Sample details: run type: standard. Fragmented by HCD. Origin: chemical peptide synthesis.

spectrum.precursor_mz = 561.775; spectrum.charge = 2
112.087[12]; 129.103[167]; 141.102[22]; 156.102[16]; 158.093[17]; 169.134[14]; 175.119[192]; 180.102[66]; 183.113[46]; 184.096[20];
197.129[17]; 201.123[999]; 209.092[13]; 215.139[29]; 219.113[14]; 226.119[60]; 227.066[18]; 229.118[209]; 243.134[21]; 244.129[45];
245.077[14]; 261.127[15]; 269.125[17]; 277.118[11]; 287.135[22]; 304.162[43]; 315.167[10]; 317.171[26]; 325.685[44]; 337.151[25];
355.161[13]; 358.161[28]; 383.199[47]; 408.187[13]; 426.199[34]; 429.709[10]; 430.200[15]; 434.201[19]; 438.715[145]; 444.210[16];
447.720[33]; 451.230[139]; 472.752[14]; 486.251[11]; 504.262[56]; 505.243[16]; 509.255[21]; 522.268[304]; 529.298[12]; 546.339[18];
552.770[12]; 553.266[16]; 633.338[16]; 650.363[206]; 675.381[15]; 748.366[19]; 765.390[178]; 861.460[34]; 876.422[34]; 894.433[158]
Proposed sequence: DLEDKAFER (secure)
Modifications: none
Molecular formula: C48H75N13O18
Share of listed intensity explained: 82%
Assigned peaks: 175.12 y1 +R, 304.16 y2 +E, 451.23 y3 +F, 522.27 y4 +A, 650.36 y5 +K, 325.69 y5(2+), 765.39 y6 +D, 383.20 y6(2+), 894.43 y7 +E, 447.72 y7(2+), 504.26 y8(2+) +L, 229.12 b2 +DL, 358.16 b3 +E, 158.09 y1-NH3, 287.14 y2-NH3, 434.20 y3-NH3, 505.24 y4-NH3, 633.34 y5-NH3, 317.17 y5-NH3(2+), 748.37 y6-NH3, 876.42 y7-H2O, 438.72 y7-H2O(2+), 201.12 a2, 552.77 parent-H2O(2+), 553.27 parent-NH3(2+), 215.14 internal LE-CO, 219.11 internal AF, 227.07 internal ED-H2O, 243.13 internal LE, 244.13 internal DK, 245.08 internal ED, 277.12 internal FE, 315.17 internal DKA, 444.21 internal EDKA, 112.09 imm. R-NH3